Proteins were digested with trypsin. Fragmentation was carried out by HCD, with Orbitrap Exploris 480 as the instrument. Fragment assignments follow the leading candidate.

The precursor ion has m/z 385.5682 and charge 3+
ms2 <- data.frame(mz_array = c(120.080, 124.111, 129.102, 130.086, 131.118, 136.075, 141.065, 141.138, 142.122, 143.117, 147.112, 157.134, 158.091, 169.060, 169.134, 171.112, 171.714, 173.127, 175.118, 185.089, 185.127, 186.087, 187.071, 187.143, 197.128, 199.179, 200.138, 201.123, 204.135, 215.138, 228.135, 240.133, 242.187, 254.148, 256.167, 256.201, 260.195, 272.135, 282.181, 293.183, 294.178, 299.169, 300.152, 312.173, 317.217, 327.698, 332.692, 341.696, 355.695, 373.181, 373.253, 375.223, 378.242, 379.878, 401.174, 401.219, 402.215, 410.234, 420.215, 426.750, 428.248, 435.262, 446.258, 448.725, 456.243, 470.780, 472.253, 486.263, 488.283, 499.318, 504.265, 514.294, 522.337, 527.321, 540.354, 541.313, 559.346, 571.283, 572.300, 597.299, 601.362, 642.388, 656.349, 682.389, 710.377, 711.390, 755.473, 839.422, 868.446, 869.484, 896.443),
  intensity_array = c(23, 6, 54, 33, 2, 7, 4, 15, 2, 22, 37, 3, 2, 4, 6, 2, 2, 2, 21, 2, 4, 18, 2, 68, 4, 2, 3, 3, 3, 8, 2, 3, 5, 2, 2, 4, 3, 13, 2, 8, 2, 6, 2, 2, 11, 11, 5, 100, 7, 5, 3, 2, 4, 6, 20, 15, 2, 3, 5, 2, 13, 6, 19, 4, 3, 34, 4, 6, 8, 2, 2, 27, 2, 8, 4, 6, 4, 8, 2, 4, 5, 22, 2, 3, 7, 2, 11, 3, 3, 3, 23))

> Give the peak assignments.
175.118 = y1, 514.294 = y4, 642.388 = y5, 755.473 = y6, 378.242 = y6²⁺, 435.262 = y7²⁺, 470.780 = y8²⁺, 527.321 = y9²⁺, 215.138 = b2, 158.091 = y1-NH3, 426.750 = y7-NH3²⁺, 197.128 = b2-H2O, 187.143 = a2, 299.169 = int(IAN)

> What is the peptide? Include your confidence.
TIANLKLPER
ID confidence: 99%

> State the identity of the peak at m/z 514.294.
The annotation at m/z 514.294 is y4, which stands for the last 4 residues (LPER), charge 1+.

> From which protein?
MMS19 nucleotide excision repair protein (mms-19, O76384), residues 659 to 668.

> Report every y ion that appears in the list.
y1, y4, y5, y6, y7, y8 and y9.

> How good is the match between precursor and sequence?
The theoretical m/z is 385.5679, which gives an error of +0.7 ppm.